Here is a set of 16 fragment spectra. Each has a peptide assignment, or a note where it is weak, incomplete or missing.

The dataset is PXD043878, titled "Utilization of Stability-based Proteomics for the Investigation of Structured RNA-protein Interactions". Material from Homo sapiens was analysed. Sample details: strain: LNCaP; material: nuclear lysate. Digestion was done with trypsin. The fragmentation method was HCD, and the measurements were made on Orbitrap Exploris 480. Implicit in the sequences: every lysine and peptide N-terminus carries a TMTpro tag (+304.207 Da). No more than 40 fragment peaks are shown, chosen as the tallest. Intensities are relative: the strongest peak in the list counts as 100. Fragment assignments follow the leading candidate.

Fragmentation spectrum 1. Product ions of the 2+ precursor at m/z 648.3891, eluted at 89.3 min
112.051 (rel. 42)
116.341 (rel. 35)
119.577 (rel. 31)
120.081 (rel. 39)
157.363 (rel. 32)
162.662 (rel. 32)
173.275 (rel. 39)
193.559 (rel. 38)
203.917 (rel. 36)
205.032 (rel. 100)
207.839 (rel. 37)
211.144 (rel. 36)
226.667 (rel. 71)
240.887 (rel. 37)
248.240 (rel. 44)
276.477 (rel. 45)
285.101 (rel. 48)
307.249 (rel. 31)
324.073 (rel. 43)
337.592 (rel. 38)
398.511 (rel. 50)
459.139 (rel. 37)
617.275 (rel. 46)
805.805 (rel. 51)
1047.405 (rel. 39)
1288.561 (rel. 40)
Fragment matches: none made
Potential peptides: unidentified

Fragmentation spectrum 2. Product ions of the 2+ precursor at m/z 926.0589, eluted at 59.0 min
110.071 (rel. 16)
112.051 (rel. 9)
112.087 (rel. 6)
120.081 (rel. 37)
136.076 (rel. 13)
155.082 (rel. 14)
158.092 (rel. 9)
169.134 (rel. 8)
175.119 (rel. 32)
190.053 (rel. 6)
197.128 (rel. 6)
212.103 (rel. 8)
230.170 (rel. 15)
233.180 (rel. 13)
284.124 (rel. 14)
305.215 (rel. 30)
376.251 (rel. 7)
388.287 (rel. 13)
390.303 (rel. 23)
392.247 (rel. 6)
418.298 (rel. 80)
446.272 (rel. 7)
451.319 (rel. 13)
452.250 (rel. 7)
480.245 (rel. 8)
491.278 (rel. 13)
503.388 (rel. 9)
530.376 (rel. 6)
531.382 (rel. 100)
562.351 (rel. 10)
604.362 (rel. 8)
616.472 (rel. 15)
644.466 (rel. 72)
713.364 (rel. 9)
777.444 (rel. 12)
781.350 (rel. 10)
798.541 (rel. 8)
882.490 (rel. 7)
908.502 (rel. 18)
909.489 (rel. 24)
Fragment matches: none made
Potential peptides: unknown

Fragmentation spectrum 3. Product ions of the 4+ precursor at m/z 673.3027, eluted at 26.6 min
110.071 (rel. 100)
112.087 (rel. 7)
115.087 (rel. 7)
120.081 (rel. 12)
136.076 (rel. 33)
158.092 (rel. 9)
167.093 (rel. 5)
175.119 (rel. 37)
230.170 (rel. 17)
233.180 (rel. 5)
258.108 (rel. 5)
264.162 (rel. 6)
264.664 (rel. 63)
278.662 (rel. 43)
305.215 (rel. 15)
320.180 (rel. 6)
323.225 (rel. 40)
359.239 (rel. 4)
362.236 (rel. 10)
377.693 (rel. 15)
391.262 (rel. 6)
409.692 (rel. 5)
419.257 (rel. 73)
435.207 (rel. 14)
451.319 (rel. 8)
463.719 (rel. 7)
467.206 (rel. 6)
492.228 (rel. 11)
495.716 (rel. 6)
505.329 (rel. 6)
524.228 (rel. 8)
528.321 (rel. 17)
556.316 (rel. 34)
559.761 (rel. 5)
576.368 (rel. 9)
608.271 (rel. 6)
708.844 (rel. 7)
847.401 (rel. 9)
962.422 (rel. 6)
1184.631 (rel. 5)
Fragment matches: none made
Potential peptides: no confident match

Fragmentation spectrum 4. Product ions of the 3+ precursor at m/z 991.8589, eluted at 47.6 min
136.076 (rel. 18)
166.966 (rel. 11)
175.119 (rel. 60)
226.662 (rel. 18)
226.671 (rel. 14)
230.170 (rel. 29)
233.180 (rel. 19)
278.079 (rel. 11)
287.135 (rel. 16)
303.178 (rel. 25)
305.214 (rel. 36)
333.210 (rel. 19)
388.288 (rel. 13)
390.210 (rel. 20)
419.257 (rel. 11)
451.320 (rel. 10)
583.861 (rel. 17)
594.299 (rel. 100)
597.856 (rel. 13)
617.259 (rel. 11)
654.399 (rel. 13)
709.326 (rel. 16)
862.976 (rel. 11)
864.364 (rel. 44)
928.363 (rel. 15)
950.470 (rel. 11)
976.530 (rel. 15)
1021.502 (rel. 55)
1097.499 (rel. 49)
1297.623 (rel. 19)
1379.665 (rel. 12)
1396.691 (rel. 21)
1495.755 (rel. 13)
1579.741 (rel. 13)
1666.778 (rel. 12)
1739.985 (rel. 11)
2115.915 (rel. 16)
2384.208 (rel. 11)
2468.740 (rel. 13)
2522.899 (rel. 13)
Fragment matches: none made
Potential peptides: unassigned

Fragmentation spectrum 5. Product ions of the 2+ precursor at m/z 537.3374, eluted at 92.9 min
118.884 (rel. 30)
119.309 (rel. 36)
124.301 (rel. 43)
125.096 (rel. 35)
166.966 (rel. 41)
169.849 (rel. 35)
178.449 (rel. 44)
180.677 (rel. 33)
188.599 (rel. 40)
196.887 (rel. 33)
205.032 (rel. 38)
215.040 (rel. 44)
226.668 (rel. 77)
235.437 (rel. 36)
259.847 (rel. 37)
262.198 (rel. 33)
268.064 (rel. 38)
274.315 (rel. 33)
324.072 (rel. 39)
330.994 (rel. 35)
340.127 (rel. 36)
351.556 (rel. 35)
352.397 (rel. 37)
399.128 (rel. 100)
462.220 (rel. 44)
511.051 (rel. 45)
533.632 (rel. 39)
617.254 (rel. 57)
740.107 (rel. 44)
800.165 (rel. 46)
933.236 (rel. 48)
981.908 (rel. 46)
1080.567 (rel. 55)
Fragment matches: none made
Potential peptides: no reliable match

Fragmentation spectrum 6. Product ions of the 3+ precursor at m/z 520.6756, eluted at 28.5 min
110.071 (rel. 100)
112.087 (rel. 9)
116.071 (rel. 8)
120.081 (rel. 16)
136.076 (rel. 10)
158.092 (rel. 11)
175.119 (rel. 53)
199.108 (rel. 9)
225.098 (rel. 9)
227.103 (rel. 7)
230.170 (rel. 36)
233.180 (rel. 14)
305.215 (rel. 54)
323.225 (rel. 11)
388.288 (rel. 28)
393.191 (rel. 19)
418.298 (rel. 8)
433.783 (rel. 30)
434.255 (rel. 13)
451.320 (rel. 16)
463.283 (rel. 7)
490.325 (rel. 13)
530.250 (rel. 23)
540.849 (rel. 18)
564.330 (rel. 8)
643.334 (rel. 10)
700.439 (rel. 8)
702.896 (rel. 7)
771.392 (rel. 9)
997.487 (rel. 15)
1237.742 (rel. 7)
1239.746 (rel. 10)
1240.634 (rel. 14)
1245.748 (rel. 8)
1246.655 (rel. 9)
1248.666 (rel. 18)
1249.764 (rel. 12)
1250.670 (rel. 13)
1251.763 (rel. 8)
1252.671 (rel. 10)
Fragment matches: none made
Potential peptides: unassigned

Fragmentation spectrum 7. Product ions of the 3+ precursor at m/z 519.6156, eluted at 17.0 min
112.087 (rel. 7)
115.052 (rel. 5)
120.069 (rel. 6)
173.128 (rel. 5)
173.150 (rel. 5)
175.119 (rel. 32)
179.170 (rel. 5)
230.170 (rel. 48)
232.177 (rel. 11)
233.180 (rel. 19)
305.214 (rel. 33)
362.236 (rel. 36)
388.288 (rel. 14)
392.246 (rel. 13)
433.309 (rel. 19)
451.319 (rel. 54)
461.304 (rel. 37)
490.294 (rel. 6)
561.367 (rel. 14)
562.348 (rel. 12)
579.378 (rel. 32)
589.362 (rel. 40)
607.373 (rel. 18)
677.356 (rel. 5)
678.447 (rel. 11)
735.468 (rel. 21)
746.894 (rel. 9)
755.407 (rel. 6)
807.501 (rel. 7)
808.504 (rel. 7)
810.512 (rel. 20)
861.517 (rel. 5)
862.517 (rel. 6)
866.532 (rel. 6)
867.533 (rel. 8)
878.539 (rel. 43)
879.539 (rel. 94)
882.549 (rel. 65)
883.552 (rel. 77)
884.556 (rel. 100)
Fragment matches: none made
Potential peptides: unassigned

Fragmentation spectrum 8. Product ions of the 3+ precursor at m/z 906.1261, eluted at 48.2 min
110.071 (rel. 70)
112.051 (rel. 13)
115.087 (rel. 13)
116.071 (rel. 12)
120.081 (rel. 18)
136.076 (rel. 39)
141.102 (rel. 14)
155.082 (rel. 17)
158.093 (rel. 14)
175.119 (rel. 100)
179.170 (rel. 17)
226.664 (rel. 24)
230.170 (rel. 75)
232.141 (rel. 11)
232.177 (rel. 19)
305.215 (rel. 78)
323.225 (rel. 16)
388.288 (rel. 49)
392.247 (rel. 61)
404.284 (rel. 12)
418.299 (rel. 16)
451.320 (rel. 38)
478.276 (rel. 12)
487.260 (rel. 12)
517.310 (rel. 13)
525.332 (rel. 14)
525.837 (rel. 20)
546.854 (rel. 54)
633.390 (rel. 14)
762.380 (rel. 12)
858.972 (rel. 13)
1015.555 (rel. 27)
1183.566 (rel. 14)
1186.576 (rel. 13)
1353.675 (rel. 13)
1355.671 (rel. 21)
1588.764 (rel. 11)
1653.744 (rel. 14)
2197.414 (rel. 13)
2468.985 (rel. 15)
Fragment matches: none made
Potential peptides: unidentified

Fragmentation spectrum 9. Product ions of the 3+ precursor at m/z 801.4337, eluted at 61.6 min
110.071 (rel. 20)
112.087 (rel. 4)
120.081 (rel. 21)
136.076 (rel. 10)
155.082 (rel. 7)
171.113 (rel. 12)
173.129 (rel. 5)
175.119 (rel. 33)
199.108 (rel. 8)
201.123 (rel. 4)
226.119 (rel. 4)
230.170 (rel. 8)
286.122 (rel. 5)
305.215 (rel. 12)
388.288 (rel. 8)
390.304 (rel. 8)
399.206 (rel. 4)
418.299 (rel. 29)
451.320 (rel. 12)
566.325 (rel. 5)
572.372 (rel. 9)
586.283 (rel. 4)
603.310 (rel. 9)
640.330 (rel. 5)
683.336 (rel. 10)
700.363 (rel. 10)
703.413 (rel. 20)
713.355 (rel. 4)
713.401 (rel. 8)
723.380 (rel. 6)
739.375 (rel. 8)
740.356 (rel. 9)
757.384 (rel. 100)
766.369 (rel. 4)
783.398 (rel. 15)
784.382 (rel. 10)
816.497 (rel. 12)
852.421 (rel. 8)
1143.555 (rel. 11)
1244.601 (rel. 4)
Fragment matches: none made
Potential peptides: not identified

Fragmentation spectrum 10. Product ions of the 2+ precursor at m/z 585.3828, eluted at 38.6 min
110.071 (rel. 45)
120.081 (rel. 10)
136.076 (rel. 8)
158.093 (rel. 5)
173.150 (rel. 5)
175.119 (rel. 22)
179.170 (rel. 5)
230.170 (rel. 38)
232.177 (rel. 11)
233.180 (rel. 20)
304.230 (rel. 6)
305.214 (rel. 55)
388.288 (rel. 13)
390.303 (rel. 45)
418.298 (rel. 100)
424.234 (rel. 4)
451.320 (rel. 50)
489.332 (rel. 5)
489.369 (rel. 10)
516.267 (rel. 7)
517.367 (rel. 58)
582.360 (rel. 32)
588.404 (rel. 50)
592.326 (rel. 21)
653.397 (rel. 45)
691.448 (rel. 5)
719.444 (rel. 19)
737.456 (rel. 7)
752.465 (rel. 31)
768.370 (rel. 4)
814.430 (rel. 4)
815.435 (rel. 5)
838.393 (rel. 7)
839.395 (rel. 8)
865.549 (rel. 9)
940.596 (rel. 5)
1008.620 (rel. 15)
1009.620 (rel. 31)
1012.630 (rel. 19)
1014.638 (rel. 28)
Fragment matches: none made
Potential peptides: unknown

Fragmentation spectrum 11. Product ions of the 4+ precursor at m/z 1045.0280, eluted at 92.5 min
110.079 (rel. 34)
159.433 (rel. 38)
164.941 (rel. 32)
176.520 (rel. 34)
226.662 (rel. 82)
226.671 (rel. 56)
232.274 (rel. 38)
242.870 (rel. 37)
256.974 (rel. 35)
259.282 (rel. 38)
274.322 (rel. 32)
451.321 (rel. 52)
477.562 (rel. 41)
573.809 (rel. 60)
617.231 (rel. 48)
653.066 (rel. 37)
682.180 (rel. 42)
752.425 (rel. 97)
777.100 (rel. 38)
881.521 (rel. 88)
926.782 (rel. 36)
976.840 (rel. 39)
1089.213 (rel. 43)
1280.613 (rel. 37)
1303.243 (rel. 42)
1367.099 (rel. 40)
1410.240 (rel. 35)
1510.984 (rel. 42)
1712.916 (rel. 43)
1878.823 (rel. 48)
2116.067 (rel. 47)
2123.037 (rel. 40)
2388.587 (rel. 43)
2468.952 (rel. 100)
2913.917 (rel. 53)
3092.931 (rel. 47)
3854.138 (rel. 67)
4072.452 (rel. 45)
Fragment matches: none made
Potential peptides: no reliable match

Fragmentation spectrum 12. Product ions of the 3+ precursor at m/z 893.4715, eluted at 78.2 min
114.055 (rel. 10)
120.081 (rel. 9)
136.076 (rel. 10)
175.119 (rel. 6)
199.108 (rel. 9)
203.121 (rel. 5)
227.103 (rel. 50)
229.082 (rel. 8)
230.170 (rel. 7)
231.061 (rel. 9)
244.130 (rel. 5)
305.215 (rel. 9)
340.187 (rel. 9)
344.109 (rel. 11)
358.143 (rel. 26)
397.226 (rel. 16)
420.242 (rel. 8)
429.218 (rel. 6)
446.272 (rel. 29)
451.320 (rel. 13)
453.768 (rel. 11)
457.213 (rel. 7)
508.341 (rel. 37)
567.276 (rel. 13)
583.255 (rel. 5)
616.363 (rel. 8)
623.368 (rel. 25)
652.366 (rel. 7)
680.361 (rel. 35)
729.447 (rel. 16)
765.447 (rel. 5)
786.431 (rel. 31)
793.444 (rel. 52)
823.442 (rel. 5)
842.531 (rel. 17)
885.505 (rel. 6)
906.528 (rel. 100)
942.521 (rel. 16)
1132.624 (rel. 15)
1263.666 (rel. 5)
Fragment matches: none made
Potential peptides: no reliable match

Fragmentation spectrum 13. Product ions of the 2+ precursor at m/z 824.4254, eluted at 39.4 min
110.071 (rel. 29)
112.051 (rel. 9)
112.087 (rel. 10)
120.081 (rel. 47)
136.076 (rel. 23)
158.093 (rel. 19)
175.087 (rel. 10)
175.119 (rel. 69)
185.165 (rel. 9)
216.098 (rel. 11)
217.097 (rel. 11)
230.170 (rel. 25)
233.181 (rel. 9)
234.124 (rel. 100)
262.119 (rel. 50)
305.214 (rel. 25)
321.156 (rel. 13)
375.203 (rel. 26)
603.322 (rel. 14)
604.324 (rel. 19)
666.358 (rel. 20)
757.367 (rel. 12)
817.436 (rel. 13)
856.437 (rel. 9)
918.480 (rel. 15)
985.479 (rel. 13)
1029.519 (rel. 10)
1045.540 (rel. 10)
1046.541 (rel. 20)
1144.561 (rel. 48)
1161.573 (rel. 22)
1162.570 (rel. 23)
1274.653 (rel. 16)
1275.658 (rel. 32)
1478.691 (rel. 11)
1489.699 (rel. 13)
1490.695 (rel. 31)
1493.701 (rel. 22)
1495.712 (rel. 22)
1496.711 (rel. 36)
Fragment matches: 175.119 = y_1, 305.214 = tag ion, 1162.570 = b_7+i, 1161.573 = b_7, 1046.541 = y_8, 158.093 = y_1-NH3, 1274.653 = b_8, 1029.519 = y_8-NH3, 112.087 = imm(R-NH3)
Potential peptides:
- CPPCWNRLAQR	60%

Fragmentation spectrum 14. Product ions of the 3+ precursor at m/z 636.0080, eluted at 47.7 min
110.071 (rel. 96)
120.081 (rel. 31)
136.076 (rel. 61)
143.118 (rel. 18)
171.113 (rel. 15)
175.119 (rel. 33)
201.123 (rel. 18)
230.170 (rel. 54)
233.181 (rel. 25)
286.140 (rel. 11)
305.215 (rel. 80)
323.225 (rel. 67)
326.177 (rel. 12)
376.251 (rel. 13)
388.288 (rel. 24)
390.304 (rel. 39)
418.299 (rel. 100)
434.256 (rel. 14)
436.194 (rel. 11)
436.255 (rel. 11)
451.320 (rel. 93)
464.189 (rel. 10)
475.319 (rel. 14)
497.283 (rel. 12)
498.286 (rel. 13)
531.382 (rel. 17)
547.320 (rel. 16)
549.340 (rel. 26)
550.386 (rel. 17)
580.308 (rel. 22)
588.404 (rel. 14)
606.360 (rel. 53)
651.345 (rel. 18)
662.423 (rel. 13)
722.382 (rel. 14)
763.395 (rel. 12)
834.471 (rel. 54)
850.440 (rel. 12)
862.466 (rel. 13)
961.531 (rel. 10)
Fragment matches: 451.320 = y_1, 305.215 = tag ion, 580.308 = b_3, 651.345 = b_4
Potential peptides:
- M[+15.9949]AGAIIENM[+15.9949]STK	25%
- VALVYGQMNEPPGAR	10%
More than one sequence is compatible with the scan.

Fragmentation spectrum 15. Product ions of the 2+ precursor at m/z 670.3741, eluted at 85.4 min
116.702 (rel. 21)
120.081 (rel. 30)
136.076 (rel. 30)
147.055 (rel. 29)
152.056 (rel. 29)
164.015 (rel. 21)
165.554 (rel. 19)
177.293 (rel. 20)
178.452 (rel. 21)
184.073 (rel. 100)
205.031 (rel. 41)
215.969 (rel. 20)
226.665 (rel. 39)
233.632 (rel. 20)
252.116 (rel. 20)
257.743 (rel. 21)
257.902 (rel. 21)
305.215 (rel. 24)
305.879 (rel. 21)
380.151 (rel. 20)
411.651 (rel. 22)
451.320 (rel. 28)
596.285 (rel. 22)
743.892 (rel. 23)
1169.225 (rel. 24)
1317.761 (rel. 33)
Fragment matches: none made
Potential peptides: no confident match

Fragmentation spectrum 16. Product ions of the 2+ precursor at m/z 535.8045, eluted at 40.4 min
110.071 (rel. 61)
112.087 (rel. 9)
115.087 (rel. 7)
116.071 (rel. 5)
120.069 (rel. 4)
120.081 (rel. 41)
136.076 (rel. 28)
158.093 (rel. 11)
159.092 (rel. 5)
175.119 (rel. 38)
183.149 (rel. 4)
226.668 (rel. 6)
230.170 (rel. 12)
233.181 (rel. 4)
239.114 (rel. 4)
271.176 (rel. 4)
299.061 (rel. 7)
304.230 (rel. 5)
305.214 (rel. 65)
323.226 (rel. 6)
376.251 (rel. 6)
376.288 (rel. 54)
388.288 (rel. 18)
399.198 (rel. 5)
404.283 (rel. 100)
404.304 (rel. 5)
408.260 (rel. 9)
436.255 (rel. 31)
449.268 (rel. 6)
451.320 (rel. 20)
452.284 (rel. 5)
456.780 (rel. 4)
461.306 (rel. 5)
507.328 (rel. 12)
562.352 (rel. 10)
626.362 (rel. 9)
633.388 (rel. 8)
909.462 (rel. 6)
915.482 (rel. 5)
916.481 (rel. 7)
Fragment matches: none made
Potential peptides: no reliable match